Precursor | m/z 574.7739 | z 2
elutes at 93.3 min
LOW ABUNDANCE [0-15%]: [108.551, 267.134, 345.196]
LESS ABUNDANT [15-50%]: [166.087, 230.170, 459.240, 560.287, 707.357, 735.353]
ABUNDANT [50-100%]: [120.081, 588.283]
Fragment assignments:
- 166.087: y1
- 267.134: y2
- 345.196: b1
- 459.240: b2
- 588.283: b3
- 735.353: b4
- 560.287: a3
- 707.357: a4
- 120.081: F immonium
- 230.170: tag ion
Best candidate: [+229.1629]-DNEFFTF
Match probability: 0.99
Mods: a TMT 6/10/11-plex tag on the N-terminus | Molecular formula: C52[13C]4H74N9[15N]O16 | Theoretical neutral mass: 1147.5389 Da | Precursor error: -4.9 ppm | Backbone bonds with an ion: 6 of 6 | Source protein: Cochlin isoform X1 (coch, A0AC58HMA5) | Location: 330-336 | Protein's organism: Danio rerio

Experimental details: The sample analysed here came from Danio rerio. The sample: material: testis; time: 21 days exposure. The peptides result from digestion with trypsin. The spectra were recorded on Q Exactive.